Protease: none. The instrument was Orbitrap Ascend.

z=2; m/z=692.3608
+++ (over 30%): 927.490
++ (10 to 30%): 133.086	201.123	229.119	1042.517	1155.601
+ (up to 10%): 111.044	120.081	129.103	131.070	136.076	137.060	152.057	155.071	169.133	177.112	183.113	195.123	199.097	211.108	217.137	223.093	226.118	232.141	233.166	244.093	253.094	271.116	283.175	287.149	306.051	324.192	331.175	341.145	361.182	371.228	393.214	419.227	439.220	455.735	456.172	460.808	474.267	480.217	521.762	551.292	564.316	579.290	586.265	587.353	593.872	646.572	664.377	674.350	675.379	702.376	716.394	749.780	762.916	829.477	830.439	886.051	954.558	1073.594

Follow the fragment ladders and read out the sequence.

The precursor, m/z 692.3608 with charge state 2+, has neutral mass 1382.707 Da.

From the C-terminus, the y series, with water plus one proton (19.018) as its origin:
y2 232.141: +213.123 = maybe G + R, or N + V; order not shown
y3 361.182: +129.041 = E
y4 474.267: +113.085 = L/I
y5 587.353: +113.086 = L/I
y6 702.376: +115.023 = D
y7 830.439: +128.063 = Q
y8 927.490: +97.051 = P
y9 1042.517: +115.027 = D
y10 1155.601: +113.084 = L/I
MH+ - last y ion: 228.11 = maybe D + L/I, or E + V; order not shown

Partial sequence: <228.11>LDPQDLLE<213.123>. Any L could be I.

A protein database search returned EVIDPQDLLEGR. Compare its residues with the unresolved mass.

228.11 Da is EV, whose residues add up to 228.111.
213.123 Da is GR, whose residues add up to 213.123.
Calculated mass 1382.704 Da; observed 1382.707 Da.

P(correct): 99%
Peaks accounted for:
  201.123 a2
  211.108 b2-H2O
  226.118 int. PQ
  229.119 b2
  232.141 y2
  244.093 int. QD
  324.192 b3-H2O
  341.145 int. DPQ
  361.182 y3
  439.220 b4-H2O
  455.735 y8-NH3 2+
  456.172 int. DPQD
  474.267 y4
  521.762 y9 2+
  587.353 y5
  702.376 y6
  830.439 y7
  927.490 y8
  1042.517 y9
  1155.601 y10